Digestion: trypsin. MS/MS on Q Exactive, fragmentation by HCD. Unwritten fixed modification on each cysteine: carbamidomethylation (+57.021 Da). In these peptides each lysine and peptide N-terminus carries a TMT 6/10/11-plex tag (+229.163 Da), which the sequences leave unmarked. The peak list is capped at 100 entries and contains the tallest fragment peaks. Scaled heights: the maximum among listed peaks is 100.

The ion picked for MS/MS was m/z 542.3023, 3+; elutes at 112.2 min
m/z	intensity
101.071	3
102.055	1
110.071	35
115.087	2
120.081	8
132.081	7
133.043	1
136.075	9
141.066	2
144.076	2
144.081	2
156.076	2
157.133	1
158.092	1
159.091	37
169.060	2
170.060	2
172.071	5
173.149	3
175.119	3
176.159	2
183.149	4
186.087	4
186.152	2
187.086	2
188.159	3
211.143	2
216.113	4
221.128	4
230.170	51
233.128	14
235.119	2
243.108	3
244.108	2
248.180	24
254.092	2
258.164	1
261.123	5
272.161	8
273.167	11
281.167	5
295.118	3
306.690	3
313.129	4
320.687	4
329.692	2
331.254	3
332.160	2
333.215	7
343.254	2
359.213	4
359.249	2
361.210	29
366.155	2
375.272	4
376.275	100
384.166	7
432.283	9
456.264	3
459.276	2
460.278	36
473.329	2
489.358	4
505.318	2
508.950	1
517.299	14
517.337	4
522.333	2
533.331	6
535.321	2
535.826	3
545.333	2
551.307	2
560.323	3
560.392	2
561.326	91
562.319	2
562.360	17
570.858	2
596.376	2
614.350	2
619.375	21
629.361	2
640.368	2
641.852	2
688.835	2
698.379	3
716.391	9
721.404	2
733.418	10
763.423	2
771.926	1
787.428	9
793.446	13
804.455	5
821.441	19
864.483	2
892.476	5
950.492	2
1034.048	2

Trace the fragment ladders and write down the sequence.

From precursor m/z 542.3023 and charge 3+, the neutral mass comes to 1623.885 Da.

y-ion ladder, read starting at the C-terminus, from H2O plus a proton (19.018):
y1 376.275: +357.257 = K(+229.16)
y2 562.360: +186.085 = W
y3 619.375: +57.015 = G
y4 733.418: +114.043 = N
y5 804.455: +71.037 = A
Remainder from the last y ion to MH+: 820.44 = a stretch of undetermined residues

b ladder as read from the N-terminus, with a proton (1.007) as the base:
b1 361.210: +360.203 = M with the terminal +229.16
b2 460.278: +99.068 = V
b3 561.326: +101.048 = T
b5 821.441: +260.115 = possibly L/I + M(+15.99), or P + Y
b6 892.476: +71.035 = A

Combined: MVT(260.115 Da)ANGWK. These steps give only the mass of each gap.

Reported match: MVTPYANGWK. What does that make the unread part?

PY weighs 260.116, for the gap of 260.115.
The peptide's calculated mass is 1623.885 Da.

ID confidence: 99%
Marked peaks: 376.275 y1, 561.326 b3, 230.170 tag ion, 159.091 imm W, 460.278 b2, 361.210 b1, 619.375 y3, 821.441 b5, 562.360 y2, 233.128 internal PY-CO, 793.446 a5, 273.167 y2-NH3(2+), 733.418 y4, 716.391 y4-NH3, 136.075 imm Y, 787.428 y5-NH3, 432.283 a2, 333.215 a1, 533.331 a3, 892.476 b6, 261.123 internal PY, 172.071 internal NG, 804.455 y5, 186.087 internal AN, 216.113 internal GW-CO, 243.108 internal ANG, 332.160 internal PYA, 545.333 y2-NH3, 950.492 y6-NH3, 640.368 b4-H2O, 144.076 internal NG-CO, 359.249 y1-NH3, 864.483 a6, 244.108 internal GW, 158.092 internal AN-CO